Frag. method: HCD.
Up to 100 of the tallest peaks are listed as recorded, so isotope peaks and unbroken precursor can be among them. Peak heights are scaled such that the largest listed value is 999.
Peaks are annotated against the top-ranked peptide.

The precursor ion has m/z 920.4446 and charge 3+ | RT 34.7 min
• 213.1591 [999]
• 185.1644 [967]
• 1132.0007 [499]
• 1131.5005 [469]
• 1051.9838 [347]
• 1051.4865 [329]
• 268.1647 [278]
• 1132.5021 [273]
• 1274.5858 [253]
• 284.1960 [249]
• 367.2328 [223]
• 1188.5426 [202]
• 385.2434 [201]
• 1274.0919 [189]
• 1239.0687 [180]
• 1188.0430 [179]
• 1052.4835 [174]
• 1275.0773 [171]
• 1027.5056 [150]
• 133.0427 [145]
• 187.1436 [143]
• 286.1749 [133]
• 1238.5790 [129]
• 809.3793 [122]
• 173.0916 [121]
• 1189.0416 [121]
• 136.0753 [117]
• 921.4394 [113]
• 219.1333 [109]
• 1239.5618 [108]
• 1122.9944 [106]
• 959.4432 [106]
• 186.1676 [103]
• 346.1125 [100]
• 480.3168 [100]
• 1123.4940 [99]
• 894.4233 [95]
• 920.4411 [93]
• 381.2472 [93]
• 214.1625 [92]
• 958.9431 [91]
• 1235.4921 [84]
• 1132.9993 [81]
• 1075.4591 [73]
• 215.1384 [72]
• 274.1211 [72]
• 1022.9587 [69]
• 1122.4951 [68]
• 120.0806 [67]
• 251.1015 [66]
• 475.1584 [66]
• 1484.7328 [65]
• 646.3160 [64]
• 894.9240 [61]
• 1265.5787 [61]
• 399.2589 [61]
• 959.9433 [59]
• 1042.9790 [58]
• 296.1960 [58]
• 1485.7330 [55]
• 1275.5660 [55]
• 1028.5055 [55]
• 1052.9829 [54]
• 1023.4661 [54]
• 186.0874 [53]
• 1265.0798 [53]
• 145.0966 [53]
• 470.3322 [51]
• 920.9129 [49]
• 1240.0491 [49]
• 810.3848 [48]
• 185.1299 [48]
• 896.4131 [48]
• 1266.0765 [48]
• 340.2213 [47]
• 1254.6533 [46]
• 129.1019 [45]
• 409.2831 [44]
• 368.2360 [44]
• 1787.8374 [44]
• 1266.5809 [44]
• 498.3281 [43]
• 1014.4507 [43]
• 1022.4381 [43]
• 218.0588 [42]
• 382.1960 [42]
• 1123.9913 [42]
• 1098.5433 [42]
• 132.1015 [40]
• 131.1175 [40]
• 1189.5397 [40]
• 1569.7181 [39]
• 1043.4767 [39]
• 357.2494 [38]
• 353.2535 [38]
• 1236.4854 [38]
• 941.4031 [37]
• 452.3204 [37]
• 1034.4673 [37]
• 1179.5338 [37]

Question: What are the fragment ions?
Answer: 213.1591 = b2+ | 185.1644 = a2+ | 1132.0007 = y20++ M+1 | 1131.5005 = y20++ | 1051.9838 = y19++ M+1 | 1051.4865 = y19++ | 268.1647 = LAT-H2O internal | 1132.5021 = y20++ M+2 | 1274.5858 = y23++ M+1 | 284.1960 = b3+ | 367.2328 = b4-H2O+ | 1188.5426 = y21++ M+1 | 385.2434 = b4+ | 1274.0919 = y23++ | 1188.0430 = y21++ | 1052.4835 = y19++ M+2 | 1275.0773 = y23++ M+2 | 1027.5056 = y9+ | 133.0427 = imm(C(cam)) | 187.1436 = TL-CO internal | 286.1749 = LAT internal | 173.0916 = AT internal | 1189.0416 = y21++ M+2 | 136.0753 = imm(Y) | 219.1333 = y2+ | 1122.9944 = y20-NH3++ | 959.4432 = y17++ M+1 | 186.1676 = a2+ M+1 | 480.3168 = b5-H2O+ | 1123.4940 = y20-NH3++ M+1 | 894.4233 = y16++ | 920.4411 = precursor+++ | 214.1625 = b2+ M+1 | 958.9431 = y17++ | 1132.9993 = y20++ M+3 | 215.1384 = TL internal | 274.1211 = LC(cam) internal | 1122.4951 = y20-H2O++ | 120.0806 = imm(F) | 251.1015 = YS internal | 475.1584 = C(cam)GQE internal | 1484.7328 = y13+ | 646.3160 = PGKDTF internal | 894.9240 = y16++ M+1 | 1265.5787 = y23-H2O++ M+1 | 399.2589 = LATL internal | 959.9433 = y17++ M+2 | 1042.9790 = y19-NH3++ | 1485.7330 = y13+ M+1 | 1028.5055 = y9+ M+1 | 1052.9829 = y19++ M+3 | 186.0874 = GQ internal | 1265.0798 = y23-H2O++ | 145.0966 = AT-CO internal | 470.3322 = a5+ | 185.1299 = LA internal | 1266.0765 = y23-H2O++ M+2 | 1254.6533 = y11+ | 368.2360 = b4-H2O+ M+1 | 1787.8374 = y16+ | 1266.5809 = y23-H2O++ M+3 | 498.3281 = b5+ | 1014.4507 = y18-NH3++ | 218.0588 = C(cam)G internal | 382.1960 = y3+ | 1123.9913 = y20-NH3++ M+2 | 1098.5433 = y10+ | 132.1015 = y1+ | 1189.5397 = y21++ M+3 | 1043.4767 = y19-NH3++ M+1 | 357.2494 = a4+ | 1179.5338 = y21-NH3++

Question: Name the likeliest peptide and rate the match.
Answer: VLATLC(cam)GQESTDTERAPGKDTFYSL
Est. probability: 99%
Other candidates: none in contention

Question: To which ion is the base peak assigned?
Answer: The peak at m/z 213.1591 belongs to b2+, i.e. the first 2 residues (VL), charge 1+.

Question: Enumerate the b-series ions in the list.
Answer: b2, b3, b4 and b5.

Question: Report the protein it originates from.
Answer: Mannan-binding lectin serine protease 2 (MASP2, O00187), residues 85 to 109.

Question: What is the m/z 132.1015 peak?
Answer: The peak at m/z 132.1015 comes from y1+, that is, the last residue (L), charge 1+.